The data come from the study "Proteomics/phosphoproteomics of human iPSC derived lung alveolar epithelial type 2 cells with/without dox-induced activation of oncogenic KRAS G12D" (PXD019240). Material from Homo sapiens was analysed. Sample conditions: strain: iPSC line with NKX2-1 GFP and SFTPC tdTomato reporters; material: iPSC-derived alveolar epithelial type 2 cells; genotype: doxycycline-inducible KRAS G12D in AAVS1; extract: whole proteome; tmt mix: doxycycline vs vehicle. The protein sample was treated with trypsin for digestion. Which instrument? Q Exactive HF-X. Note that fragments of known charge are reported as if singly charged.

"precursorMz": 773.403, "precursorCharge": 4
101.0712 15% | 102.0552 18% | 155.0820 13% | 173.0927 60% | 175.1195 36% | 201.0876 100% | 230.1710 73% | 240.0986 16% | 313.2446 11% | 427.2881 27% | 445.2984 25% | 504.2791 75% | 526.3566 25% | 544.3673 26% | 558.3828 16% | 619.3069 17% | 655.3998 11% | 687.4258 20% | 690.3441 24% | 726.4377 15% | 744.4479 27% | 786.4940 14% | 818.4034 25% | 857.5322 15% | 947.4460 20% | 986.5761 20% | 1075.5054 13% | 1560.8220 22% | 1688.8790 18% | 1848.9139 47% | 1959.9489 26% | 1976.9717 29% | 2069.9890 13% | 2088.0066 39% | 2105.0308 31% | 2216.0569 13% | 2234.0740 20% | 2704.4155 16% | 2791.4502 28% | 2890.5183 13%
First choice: AEVSK[+229.1629]LEQQC[+57.0215]QK[+229.1629]QQEQADSLER
Certainty: high
Alternatives: nothing close
Elemental formula: C122[13C]8H218N36[15N]2O46S | Monoisotopic mass: 3089.5817 Da | Explained intensity: 93% | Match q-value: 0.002
Explained peaks: 101.0712 (imm(Q)) | 102.0552 (imm(E)) | 173.0927 (a(2)) | 175.1195 (y(1)) | 201.0876 (b(2)) | 230.1710 (whole tag) | 427.2881 (SK[+229.1629]-H2O internal) | 445.2984 (SK[+229.1629] internal) | 504.2791 (y(4)) | 526.3566 (VSK[+229.1629]-H2O internal) | 544.3673 (VSK[+229.1629] internal) | 558.3828 (SK[+229.1629]L internal) | 619.3069 (y(5)) | 687.4258 (SK[+229.1629]LE internal) | 690.3441 (y(6)) | 726.4377 (b(5)-H2O) | 744.4479 (b(5)) | 818.4034 (y(7)) | 857.5322 (b(6)) | 947.4460 (y(8)) | 986.5761 (b(7)) | 1075.5054 (y(9)) | 1560.8220 (y(11)) | 1688.8790 (y(12)) | 1848.9139 (y(13)) | 1959.9489 (y(14)-NH3) | 1976.9717 (y(14)) | 2088.0066 (y(15)-NH3) | 2105.0308 (y(15)) | 2216.0569 (y(16)-H2O) | 2234.0740 (y(16)) | 2704.4155 (y(18)) | 2791.4502 (y(19)) | 2890.5183 (y(20))